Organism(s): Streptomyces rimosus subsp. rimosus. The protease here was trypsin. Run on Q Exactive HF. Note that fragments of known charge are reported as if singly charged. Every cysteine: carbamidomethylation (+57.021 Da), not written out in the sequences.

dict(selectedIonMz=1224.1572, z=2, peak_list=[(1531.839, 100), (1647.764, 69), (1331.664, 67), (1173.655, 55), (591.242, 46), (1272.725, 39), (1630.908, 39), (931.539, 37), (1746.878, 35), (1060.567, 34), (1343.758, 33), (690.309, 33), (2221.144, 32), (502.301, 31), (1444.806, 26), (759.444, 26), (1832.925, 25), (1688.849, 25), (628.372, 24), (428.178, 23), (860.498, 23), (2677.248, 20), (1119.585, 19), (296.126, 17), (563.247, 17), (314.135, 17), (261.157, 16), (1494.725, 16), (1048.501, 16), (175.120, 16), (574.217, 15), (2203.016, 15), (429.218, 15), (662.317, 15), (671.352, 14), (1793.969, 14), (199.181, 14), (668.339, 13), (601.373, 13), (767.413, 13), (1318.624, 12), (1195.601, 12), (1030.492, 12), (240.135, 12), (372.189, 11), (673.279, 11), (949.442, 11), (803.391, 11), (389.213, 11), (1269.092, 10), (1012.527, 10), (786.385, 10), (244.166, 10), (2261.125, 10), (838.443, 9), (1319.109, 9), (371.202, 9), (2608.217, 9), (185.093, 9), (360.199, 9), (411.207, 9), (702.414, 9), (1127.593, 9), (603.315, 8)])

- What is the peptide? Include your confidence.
  LIPSENYVSTAVLEATGTVLQNK, probability 99%

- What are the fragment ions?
  y15 at 1531.839; y11 at 1173.655; PSENY internal at 591.242; y12 at 1272.725; y16 at 1630.908; y10 at 1060.567; y13 at 1343.758; PSENYV internal at 690.309; y21 at 2221.144; y4 at 502.301; y14 at 1444.806; y7 at 759.444; PSEN internal at 428.178; y8 at 860.498; PSE-H2O internal at 296.126; PSE internal at 314.135; y2 at 261.157; y17 at 1793.969; a2 at 199.181; y5 at 601.373; y3-NH3 at 372.189; y3 at 389.213; PS internal at 185.093; y6 at 702.414

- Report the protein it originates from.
  Serine hydroxymethyltransferase (glyA3, A0ABY3YZP1), residues 34 to 56.

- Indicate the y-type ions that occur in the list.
  y2, y3, y4, y5, y6, y7, y8, y10, y11, y12, y13, y14, y15, y16, y17 and y21.

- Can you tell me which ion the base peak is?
  The peak at m/z 1531.839 belongs to y15, i.e. the last 15 residues (STAVLEATGTVLQNK), charge 1+.